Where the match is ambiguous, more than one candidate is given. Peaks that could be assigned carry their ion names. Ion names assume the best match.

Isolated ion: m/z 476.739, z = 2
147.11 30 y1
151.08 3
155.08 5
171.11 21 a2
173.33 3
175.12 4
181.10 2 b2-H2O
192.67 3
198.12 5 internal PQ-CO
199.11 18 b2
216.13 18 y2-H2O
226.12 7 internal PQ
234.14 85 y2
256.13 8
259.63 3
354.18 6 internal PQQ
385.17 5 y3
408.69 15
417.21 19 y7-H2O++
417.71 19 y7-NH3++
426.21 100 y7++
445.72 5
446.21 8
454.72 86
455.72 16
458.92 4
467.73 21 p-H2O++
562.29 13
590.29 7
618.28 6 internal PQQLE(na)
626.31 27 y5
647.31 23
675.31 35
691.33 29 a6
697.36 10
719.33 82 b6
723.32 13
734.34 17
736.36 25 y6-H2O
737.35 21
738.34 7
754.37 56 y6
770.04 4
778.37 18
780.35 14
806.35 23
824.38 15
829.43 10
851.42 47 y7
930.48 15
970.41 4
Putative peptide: TPQQLESK plus a sodium ion in place of a proton (+21.982 Da), site not determined (confidence 0.90)
Observed mass: 951.463 Da

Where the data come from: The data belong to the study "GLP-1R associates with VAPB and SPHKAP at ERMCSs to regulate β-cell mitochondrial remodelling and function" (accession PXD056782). Sample from Rattus norvegicus. Protein digestion was performed with trypsin. Instrument: Q Exactive (fragmentation by HCD).